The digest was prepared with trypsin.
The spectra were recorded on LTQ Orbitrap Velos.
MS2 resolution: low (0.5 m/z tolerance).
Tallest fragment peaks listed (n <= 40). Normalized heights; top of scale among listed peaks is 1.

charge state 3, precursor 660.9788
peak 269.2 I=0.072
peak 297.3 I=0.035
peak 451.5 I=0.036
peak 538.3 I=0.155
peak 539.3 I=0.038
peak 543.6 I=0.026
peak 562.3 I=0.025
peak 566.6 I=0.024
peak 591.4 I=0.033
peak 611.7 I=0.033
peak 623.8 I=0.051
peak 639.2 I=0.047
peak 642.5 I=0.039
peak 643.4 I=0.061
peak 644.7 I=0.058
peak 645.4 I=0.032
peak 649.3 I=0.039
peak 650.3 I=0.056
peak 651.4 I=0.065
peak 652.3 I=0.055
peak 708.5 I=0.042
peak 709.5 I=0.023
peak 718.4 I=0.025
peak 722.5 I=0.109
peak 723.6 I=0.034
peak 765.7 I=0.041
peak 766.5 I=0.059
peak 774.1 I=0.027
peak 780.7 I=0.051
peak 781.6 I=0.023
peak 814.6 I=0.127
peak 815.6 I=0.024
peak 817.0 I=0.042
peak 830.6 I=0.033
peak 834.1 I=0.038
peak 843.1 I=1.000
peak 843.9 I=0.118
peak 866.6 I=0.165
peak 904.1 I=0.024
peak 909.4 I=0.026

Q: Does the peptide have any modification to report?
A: Modified: yes (methylthio (MMTS) blocking on C1).

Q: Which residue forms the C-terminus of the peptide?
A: R = arginine.

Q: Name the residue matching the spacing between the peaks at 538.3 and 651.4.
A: Observed 113.1, residue mass 113.1, matched to leucine or isoleucine (L/I).

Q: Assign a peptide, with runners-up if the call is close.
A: C(mmts)FGPLEHIEEEISYLR
Confidence: near certain

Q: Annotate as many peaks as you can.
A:
mz,ion
269.2,a2
297.3,b2
538.3,y4
539.3,y4 isotope
651.4,y5
722.5,b12²⁺
780.7,y6
781.6,y6 isotope
814.6,y13²⁺
830.6,b7
843.1,y14²⁺
904.1,b15²⁺

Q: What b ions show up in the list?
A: b2, b7, b12 and b15.